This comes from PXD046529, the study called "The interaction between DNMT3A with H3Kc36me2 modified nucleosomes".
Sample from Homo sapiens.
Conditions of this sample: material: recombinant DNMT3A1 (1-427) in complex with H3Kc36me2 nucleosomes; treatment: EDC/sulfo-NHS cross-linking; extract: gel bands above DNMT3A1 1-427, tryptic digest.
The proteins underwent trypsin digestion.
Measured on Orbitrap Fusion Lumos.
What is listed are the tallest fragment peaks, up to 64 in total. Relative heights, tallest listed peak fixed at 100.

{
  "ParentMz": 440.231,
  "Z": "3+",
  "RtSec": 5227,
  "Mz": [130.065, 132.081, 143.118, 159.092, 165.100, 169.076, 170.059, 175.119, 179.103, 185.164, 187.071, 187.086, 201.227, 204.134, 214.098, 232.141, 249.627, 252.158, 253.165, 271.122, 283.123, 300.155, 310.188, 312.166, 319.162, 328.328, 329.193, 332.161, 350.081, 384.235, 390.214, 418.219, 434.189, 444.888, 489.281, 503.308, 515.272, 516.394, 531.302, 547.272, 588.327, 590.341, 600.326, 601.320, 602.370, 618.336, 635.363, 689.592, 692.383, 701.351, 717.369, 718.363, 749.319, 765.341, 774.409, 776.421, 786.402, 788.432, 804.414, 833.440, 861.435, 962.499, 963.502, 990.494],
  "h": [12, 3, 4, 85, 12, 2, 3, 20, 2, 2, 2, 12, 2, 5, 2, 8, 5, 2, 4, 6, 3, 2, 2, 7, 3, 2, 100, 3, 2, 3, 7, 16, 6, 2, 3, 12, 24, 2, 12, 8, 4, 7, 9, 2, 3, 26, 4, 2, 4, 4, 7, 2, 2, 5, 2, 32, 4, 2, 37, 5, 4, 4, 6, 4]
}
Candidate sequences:
#1 [+57.0215]-LRGFSWWPGR (0.70)
#2 none of these (0.30)
Peaks accounted for: 143.118 (a1) | 159.092 (W immonium) | 165.100 (y3^2) | 175.119 (y1) | 232.141 (y2) | 249.627 (y4-17^2) | 310.188 (b2-17) | 312.166 (y3-17) | 329.193 (y3) | 384.235 (b3) | 503.308 (a4) | 515.272 (y4) | 531.302 (b4) | 590.341 (a5) | 600.326 (b5-18) | 618.336 (b5) | 701.351 (y5) | 776.421 (a6) | 786.402 (b6-18) | 804.414 (b6) | 962.499 (a7) | 990.494 (b7)